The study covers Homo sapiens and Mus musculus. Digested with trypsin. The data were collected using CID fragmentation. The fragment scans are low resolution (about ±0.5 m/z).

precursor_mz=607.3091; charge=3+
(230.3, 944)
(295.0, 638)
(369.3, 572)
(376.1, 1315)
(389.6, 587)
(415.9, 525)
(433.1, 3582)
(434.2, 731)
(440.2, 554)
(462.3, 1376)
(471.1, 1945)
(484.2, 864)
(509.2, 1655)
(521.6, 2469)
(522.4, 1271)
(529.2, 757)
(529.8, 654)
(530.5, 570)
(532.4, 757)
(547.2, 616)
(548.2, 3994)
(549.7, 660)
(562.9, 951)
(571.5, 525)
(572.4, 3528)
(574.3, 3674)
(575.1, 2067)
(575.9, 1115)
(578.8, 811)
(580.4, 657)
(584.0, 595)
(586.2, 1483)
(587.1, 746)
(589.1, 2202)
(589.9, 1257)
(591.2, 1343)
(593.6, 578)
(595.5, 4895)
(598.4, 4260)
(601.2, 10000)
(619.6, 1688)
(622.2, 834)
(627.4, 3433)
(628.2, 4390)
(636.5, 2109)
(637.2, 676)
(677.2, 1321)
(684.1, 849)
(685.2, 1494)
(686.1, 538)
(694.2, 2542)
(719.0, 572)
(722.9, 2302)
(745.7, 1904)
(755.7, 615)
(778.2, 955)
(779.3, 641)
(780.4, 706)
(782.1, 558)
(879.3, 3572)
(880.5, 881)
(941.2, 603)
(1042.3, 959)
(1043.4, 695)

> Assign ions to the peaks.
376.1: y1 +K(tmt), 433.1: y2 +G, 548.2: y3 +D, 677.2: y4 +E, 778.2: y5 +T, 389.6: y5^2+, 941.2: y6 +Y, 471.1: y6^2+, 780.4: b5, 879.3: b6 +V, 440.2: b6^2+, 1042.3: b7 +Y, 521.6: b7^2+, 572.4: b8^2+ +T, 636.5: b9^2+ +E, 694.2: b10^2+ +D, 722.9: b11^2+ +G, 462.3: y6-18^2+, 547.2: b3-17, 601.2: precursor-18^3+, 434.2: y2 isotope, 880.5: b6 isotope, 1043.4: b7 isotope

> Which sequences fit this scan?
(tmt)-GYNESVYTEDGK(tmt) [confident]

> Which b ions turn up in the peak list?
b5, b6, b7, b8, b9, b10 and b11.

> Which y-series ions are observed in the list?
y1, y2, y3, y4, y5 and y6.

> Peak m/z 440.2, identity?
The signal at m/z 440.2 corresponds to b6^2+, namely the first 6 residues (GYNESV), charge 2+.

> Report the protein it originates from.
Mediator of RNA polymerase II transcription subunit 27 (Med27, Q9DB40, Mus musculus), residues 216 to 227.